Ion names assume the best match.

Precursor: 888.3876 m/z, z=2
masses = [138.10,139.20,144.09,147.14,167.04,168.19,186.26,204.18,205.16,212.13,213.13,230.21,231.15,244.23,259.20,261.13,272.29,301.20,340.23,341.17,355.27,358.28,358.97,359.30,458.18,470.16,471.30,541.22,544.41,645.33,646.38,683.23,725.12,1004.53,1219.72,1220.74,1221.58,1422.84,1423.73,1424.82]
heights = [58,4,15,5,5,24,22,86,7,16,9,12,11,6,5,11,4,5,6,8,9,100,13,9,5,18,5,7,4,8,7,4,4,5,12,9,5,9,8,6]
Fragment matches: 147.14 = y1; 261.13 = y2; 358.28 = y3; 544.41 = y5; 645.33 = y6; 259.20 = b2; 244.23 = y2-NH3; 340.23 = y3-H2O; 341.17 = y3-NH3; 355.27 = b3-H2O; 470.16 = b4-H2O; 541.22 = b5-H2O
Best hit: EENDANTNNETSVPNK (prob. 90%)
Modified residues: none | Calculated monoisotopic mass: 1774.7606 Da | Share of listed intensity explained: 33% | Bonds covered: 6 of 15 | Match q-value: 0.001 | Protein's organism: Apis mellifera

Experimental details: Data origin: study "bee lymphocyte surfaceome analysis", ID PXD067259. The sample comes from Apis mellifera. Recorded for this sample: material: hemocytes; extract: cell-surface tryptic shaving peptides. The protein sample was treated with trypsin for digestion. Mass spectrometer Orbitrap Exploris 240, fragmentation HCD. Fragment masses are of low resolution, good to about 0.5 m/z.